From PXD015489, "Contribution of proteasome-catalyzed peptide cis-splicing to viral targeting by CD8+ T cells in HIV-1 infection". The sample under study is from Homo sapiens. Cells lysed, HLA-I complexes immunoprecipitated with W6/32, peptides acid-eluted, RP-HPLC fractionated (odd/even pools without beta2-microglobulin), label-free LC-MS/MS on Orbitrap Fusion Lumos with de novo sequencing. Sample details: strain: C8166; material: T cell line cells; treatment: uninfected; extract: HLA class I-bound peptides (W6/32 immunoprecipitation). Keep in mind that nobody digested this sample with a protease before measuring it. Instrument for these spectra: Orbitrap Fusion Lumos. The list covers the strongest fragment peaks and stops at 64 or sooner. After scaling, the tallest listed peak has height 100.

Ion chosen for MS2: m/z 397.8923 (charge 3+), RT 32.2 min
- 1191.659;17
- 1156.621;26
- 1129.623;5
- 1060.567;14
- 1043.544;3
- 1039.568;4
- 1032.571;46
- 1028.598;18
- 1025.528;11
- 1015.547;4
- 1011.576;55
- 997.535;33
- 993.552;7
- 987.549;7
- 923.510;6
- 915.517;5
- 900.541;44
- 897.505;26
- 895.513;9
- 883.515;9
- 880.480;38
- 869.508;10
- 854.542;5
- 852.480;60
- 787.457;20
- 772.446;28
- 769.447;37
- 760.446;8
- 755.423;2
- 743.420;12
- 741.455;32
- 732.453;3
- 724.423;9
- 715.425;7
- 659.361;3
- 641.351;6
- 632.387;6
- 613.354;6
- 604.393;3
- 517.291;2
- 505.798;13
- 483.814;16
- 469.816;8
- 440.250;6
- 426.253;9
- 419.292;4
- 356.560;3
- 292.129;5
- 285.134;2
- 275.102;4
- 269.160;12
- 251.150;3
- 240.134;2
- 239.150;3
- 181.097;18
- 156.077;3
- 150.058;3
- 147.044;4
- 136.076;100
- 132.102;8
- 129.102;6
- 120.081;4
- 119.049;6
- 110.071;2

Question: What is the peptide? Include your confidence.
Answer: YQKSRIFHL
Match probability: 99%

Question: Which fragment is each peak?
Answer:
110.071  immonium H
120.081  immonium F
132.102  y1
136.076  immonium Y
251.150  y2-H2O
269.160  y2
275.102  b2-NH3
292.129  b2
505.798  y8-H2O^2+
755.423  y6-NH3
772.446  y6
883.515  y7-NH3
895.513  a7
900.541  y7
923.510  b7
1011.576  y8-NH3
1028.598  y8
1032.571  a8
1043.544  b8-NH3
1060.567  b8
1191.659  p

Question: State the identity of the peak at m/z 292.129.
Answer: m/z 292.129 is due to b2, that is, the first 2 residues (YQ), charge 1+.

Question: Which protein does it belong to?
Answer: A-kinase anchor protein 11 (AKAP11, Q9UKA4), residues 1627 to 1635.